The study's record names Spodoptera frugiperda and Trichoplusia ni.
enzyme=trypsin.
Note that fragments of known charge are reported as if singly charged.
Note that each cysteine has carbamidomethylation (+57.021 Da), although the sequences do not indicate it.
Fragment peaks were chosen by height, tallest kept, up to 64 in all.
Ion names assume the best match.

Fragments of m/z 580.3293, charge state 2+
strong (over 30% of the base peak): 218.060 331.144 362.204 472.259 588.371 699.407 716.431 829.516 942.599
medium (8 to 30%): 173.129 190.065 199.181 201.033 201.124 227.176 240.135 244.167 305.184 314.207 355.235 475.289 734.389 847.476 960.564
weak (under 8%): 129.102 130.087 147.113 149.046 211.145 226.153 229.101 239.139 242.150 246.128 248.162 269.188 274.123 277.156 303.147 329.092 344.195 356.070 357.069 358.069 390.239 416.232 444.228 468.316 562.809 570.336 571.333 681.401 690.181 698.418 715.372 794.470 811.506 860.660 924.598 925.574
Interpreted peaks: 147.113 y1 +K, 248.162 y2 +T, 305.184 y3 +G, 362.204 y4 +G, 475.289 y5 +L, 588.371 y6 +L, 716.431 y7 +Q, 829.516 y8 +L, 942.599 y9 +L, 218.060 b2 +GC, 331.144 b3 +L, 444.228 b4 +L, 129.102 y1-H2O, 130.087 y1-NH3, 344.195 y4-H2O, 698.418 y7-H2O, 699.407 y7-NH3, 811.506 y8-H2O, 924.598 y9-H2O, 925.574 y9-NH3, 190.065 a2, 303.147 a3, 416.232 a4, 199.181 internal-LL-CO, 227.176 internal-LL, 242.150 internal-LQ, 246.128 internal-CL-CO, 274.123 internal-CL, 355.235 internal-LLQ, 468.316 internal-LLQL
Peptide call: GCLLQLLGGTK
Estimated probability: 0.99
Modifications: only the fixed ones
Theoretical neutral mass: 1158.6431 Da
Bonds covered: 9 of 10
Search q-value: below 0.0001
Observed mass: 1158.644 Da
Stretches of unproven order: G1-C2